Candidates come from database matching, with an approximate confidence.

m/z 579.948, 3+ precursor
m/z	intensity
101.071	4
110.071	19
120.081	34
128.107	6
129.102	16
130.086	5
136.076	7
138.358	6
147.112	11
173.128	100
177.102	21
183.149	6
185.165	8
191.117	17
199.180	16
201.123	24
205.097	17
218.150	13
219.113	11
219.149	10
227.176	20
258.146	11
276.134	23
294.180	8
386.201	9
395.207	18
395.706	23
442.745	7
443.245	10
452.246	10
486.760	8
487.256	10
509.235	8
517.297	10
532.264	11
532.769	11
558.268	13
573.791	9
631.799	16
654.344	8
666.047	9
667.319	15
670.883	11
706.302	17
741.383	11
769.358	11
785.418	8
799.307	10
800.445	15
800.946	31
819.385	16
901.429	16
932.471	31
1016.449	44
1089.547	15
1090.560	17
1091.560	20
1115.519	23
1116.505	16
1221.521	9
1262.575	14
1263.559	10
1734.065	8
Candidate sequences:
* SLGFAFVDC(cam)SHAEVAK | 0.99
Theoretical neutral mass: 1736.8192 Da; Intensity explained: 52%; Organism: Toxoplasma gondii; Order not shown by the fragments: S1-L2, S10-H11, A12-V14
Explained peaks: 110.07 is Imm-H; 120.08 is Imm-F; 129.10 is y1-H2O; 130.09 is y1-NH3; 147.11 is y1; 173.13 is a2; 177.10 is int. GF-CO; 191.12 is int. FA-CO; 201.12 is b2; 205.10 is int. GF; 218.15 is y2; 219.11 is int. FA; 258.15 is b3; 276.13 is int. GFA; 517.30 is y5; 558.27 is y10(2+); 631.80 is y11(2+); 667.32 is y12(2+); 741.38 is y7; 769.36 is y14(2+); 901.43 is y8; 1016.45 is y9; 1115.52 is y10; 1221.52 is b11; 1262.58 is y11

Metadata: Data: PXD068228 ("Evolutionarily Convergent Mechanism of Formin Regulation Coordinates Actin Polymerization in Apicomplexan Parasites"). The biological material was derived from Toxoplasma gondii ME49. Recorded for this sample: strain: ME49; extract: in-gel tryptic digest. For digestion, trypsin was used. The spectra were recorded on Orbitrap Eclipse.